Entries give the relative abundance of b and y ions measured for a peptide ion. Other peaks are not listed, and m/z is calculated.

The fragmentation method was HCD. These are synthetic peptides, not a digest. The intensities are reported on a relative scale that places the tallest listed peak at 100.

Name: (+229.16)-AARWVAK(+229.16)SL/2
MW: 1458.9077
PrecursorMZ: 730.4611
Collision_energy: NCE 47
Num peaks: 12
132.102 3 y1
219.134 3 y2
301.207 100 b1
372.244 60 b2
528.346 50 b3
576.392 18 y3
647.429 24 y4
714.425 11 b4
746.497 11 y5
813.493 5 b5
884.530 21 b6
932.577 8 y6

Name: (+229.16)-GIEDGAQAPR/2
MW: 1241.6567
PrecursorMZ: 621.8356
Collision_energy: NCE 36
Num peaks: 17
175.119 9 y1
272.172 15 y2
287.192 11 b1
343.209 6 y3
400.276 12 b2
471.267 2 y4
529.318 14 b3
542.305 2 y5
599.326 100 y6
644.345 66 b4
701.367 20 b5
714.353 13 y7
772.404 25 b6
843.396 13 y8
900.462 34 b7
956.480 6 y9
971.500 29 b8

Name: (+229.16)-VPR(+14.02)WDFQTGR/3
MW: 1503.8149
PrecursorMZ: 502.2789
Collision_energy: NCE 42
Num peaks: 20
175.119 38 y1
232.140 11 y2
298.708 13 b3++
329.239 88 b1
333.188 21 y3
391.747 1 b4++
426.291 2 b2
449.261 100 b5++
455.214 3 y7++
461.247 17 y4
522.795 14 b6++
540.273 2 y8++
586.824 13 b7++
588.799 20 y9++
608.315 72 y5
637.348 4 b8++
723.342 32 y6
897.514 2 b5
909.421 21 y7
1044.583 1 b6

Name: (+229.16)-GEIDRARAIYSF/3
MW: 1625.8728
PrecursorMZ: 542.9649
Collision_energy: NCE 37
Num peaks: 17
166.086 98 y1
253.118 60 y2
287.192 5 b1
400.727 25 b5++
416.182 5 y3
416.234 48 b2
492.275 100 y8++
514.296 8 b7++
529.318 18 b3
549.815 15 b8++
606.330 40 y10++
644.345 95 b4
670.852 5 y11++
687.888 12 b10++
731.404 8 b11++
756.404 5 y6
827.441 25 y7

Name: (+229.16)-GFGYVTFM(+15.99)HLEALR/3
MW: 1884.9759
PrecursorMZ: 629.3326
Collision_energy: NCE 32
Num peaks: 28
175.119 30 y1
287.192 2 b1
288.203 6 y2
359.240 22 y3
369.716 51 y6++
434.260 3 b2
443.234 22 y7++
488.283 52 y4
491.282 28 b3
516.768 13 y8++
567.292 19 y9++
601.367 75 y5
616.826 2 y10++
643.315 15 b9++
654.345 100 b4
699.858 10 b10++
738.426 86 y6
753.413 64 b5
764.379 10 b11++
799.897 10 b12++
800.403 8 y13++
854.461 55 b6
856.439 8 b13++
885.461 24 y7
1001.529 24 b7
1032.530 14 y8
1133.577 9 y9
1148.565 17 b8

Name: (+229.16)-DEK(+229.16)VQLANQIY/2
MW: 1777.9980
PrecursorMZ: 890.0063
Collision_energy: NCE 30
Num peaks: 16
182.081 2 y1
295.165 2 y2
345.197 5 b1
474.240 2 b2
529.816 15 b5++
586.358 16 b6++
621.877 18 b7++
678.898 32 b8++
742.927 100 b9++
799.469 42 b10++
831.498 2 b3
930.566 3 b4
1058.625 3 b5
1171.709 3 b6
1242.746 3 b7
1356.789 2 b8

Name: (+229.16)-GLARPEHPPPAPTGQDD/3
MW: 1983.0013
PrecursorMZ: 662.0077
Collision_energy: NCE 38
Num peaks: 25
134.045 8 y1
249.072 10 y2
287.192 2 b1
314.211 2 b4++
377.130 3 y3
400.276 3 b2
427.258 37 b6++
434.152 2 y4
495.788 100 b7++
535.199 2 y5
544.314 50 b8++
592.841 37 b9++
632.252 15 y6
641.367 18 b10++
676.885 97 b11++
703.289 2 y7
725.412 2 b12++
775.936 3 b13++
800.342 3 y8
804.446 9 b14++
853.509 11 b6
897.395 7 y9
990.568 35 b7
994.448 5 y10
1087.621 2 b8

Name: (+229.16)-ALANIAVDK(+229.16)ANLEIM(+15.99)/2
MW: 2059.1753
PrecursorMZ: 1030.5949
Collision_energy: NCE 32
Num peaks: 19
166.053 3 y1
279.137 6 y2
301.207 22 b1
414.291 20 b2
485.328 16 b3
599.371 19 b4
677.927 7 b9++
712.456 17 b5
713.445 15 b10++
770.467 32 b11++
783.493 12 b6
827.009 27 b12++
882.561 12 b7
891.530 100 b13++
948.072 61 b14++
997.588 18 b8
1063.602 9 y7
1178.629 4 y8
1348.734 6 y10

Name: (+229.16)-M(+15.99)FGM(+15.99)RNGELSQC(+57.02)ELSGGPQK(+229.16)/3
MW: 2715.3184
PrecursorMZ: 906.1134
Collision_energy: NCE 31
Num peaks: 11
301.197 17 y3++
376.276 50 y1
601.387 50 y3
658.409 50 y4
715.430 83 y5
802.462 100 y6
915.546 50 y7
957.939 17 b14++
1044.589 17 y8
1171.032 17 b19++
1204.619 17 y9

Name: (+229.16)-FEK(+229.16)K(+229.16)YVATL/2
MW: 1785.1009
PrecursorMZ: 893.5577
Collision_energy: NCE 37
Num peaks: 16
132.102 1 y1
233.150 4 y2
377.239 14 b1
506.281 19 b2
610.902 43 b4++
640.921 13 y7++
692.434 100 b5++
705.442 7 y8++
741.968 98 b6++
777.487 71 b7++
828.010 30 b8++
863.539 15 b3
923.576 9 y6
1280.834 8 y7
1409.877 6 y8
1482.929 2 b6

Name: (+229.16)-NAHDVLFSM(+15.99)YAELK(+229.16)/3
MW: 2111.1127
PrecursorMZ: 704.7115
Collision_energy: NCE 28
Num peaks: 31
276.658 3 b3++
334.172 59 b4++
376.276 74 y1
383.706 100 b5++
415.250 5 b2
426.755 4 y5++
440.248 97 b6++
489.360 60 y2
500.273 10 y6++
513.782 29 b7++
543.789 6 y7++
552.309 6 b3
557.298 30 b8++
617.323 3 y8++
618.402 79 y3
630.816 40 b9++
667.336 19 b4
689.440 82 y4
712.348 39 b10++
747.866 19 b11++
766.405 23 b5
812.387 20 b12++
852.503 40 y5
868.929 5 b13++
879.489 25 b6
999.538 6 y6
1026.557 14 b7
1086.570 12 y7
1113.589 3 b8
1233.639 6 y8
1346.723 2 y9

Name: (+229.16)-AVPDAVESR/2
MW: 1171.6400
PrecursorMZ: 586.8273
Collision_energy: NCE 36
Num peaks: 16
175.119 27 y1
262.151 95 y2
301.207 68 b1
387.193 3 y7++
391.194 3 y3
400.276 86 b2
490.262 3 y4
561.299 100 y5
612.355 72 b4
676.326 4 y6
683.393 45 b5
773.379 59 y7
782.461 22 b6
872.447 18 y8
911.504 29 b7
998.536 7 b8

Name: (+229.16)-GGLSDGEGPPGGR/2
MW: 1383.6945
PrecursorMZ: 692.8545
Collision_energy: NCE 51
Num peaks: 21
175.119 70 y1
232.140 12 y2
287.192 42 b1
289.162 8 y3
335.169 2 y7++
344.213 90 b2
386.215 28 y4
457.297 58 b3
483.267 38 y5
540.289 84 y6
544.329 34 b4
659.356 100 b5
669.331 3 y7
716.378 64 b6
726.353 58 y8
841.380 2 y9
845.420 34 b7
902.442 27 b8
928.412 3 y10
1041.496 1 y11
1098.517 1 y12

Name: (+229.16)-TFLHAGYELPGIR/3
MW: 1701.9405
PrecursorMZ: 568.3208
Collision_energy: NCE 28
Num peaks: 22
175.119 15 y1
221.642 2 y4++
331.218 2 b1
345.224 2 y3
364.718 100 b4++
400.237 46 b5++
428.748 39 b6++
442.277 34 y4
478.286 10 b2
510.279 15 b7++
555.361 24 y5
556.796 14 y10++
574.801 48 b8++
591.370 79 b3
631.343 18 b9++
684.404 21 y6
708.380 4 b11++
728.429 8 b4
764.922 3 b12++
847.467 12 y7
904.489 39 y8
975.526 26 y9